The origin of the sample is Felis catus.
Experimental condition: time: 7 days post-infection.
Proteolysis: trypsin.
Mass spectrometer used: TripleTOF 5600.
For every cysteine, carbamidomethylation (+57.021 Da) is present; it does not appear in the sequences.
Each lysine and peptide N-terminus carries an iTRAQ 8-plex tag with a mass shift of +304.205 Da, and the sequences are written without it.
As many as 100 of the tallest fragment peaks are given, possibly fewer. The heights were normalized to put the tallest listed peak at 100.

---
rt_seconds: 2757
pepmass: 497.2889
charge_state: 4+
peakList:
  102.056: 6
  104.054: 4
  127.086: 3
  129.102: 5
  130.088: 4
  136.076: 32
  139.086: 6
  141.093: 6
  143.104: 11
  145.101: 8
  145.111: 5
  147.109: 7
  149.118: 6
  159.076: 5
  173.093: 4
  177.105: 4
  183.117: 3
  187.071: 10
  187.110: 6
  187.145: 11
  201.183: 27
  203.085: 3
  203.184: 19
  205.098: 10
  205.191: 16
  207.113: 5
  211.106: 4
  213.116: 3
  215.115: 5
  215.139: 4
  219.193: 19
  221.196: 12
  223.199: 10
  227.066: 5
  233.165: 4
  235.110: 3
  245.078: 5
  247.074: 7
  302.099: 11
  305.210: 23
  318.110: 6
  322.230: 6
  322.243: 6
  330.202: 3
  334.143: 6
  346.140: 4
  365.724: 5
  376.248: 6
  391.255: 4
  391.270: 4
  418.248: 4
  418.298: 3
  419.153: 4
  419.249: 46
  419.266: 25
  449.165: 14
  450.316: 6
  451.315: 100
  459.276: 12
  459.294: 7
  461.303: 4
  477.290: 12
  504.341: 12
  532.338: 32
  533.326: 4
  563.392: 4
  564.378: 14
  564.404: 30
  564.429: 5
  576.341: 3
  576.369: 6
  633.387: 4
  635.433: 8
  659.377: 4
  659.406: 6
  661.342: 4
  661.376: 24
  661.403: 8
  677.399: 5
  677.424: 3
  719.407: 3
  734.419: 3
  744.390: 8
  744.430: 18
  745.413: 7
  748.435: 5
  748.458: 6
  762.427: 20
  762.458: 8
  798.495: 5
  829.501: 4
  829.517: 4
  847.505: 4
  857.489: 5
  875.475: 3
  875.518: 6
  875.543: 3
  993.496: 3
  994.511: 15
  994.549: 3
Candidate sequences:
- NLETIFGEDVLK, probability 0.99
Modified residues: only the fixed ones
Molecular formula: C76[13C]14H148N20[15N]2O27
Explained intensity: 38%
Backbone bonds with an ion: 7 of 11
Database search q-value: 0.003
From protein: AIG1-type G domain-containing protein (GIMAP8, A0ABI8AA40)
Species: Felis catus
Precursor neutral mass: 1985.126 Da
Order taken from the database: F6-V10
Ions assigned: {"int GED": 302.099, "whole tag": 305.210, "a1": 391.255, "b1": 419.249, "int FGED": 449.165, "y1": 451.315, "a2": 504.341, "b2": 532.338, "y2": 564.404, "a3": 633.387, "b3": 661.376, "b4-H2O": 744.430, "b4-NH3": 745.413, "b4": 762.427, "b5-H2O": 857.489, "b5": 875.518}